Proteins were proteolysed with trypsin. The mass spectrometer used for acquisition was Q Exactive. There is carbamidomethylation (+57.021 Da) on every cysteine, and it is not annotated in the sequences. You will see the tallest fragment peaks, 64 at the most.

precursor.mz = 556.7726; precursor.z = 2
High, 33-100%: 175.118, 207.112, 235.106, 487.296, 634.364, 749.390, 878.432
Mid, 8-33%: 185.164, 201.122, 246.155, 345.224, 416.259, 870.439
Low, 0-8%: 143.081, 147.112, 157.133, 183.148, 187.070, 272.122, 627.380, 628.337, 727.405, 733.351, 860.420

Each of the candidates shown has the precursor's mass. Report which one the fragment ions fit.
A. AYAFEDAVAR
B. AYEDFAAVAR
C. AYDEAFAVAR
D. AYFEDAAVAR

Pick B, AYEDFAAVAR.

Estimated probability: 0.99
Matched peaks:
mz,ion
143.081,AA internal
175.118,y1
207.112,a2
235.106,b2
246.155,y2
345.224,y3
416.259,y4
487.296,y5
634.364,y6
749.390,y7
860.420,y8-18
878.432,y8